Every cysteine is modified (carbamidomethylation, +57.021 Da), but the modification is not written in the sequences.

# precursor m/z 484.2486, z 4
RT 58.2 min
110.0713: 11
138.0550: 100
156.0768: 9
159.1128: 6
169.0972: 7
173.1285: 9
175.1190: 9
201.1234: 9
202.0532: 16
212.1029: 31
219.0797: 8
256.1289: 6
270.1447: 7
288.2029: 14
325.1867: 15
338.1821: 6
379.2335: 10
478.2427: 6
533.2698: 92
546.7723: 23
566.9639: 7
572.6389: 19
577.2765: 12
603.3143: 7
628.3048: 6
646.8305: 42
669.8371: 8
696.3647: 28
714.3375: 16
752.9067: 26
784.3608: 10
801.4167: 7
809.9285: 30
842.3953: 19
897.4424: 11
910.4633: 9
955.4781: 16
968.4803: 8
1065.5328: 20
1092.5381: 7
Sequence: AM[+15.9949]PNLVSLHLQHCQ[+0.9840]IR (almost certain, 98%)
PTMs: oxidation on M2 and deamidation on Q14 | Error: -0.5 ppm | Backbone bonds with an ion: 13 of 15 | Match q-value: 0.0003 | Order taken from the database: A1-M2, C13-Q14
Interpreted peaks:
110.07 → imm H
173.13 → internal SL-CO
175.12 → y(1)
201.12 → internal SL
212.10 → internal PN
219.08 → b(2)
288.20 → y(2)
325.19 → internal PNL
338.18 → internal SLH
478.24 → y(7)^2
546.77 → y(8)^2
572.64 → y(14)^3
577.28 → y(4)
603.31 → y(9)^2
646.83 → y(10)^2
696.36 → y(11)^2
714.34 → y(5)
752.91 → y(12)^2
801.42 → y(13)-NH3^2
809.93 → y(13)^2
842.40 → y(6)
955.48 → y(7)
1092.54 → y(8)

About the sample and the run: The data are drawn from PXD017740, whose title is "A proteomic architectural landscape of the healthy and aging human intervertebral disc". Source organism: Homo sapiens. Conditions of this sample: material: intervertebral disc; extract: 4M guanidine hydrochloride extract, tryptic peptides; fraction: high pH reversed-phase fraction 2. enzyme=trypsin. Acquired on Orbitrap Fusion Lumos with HCD.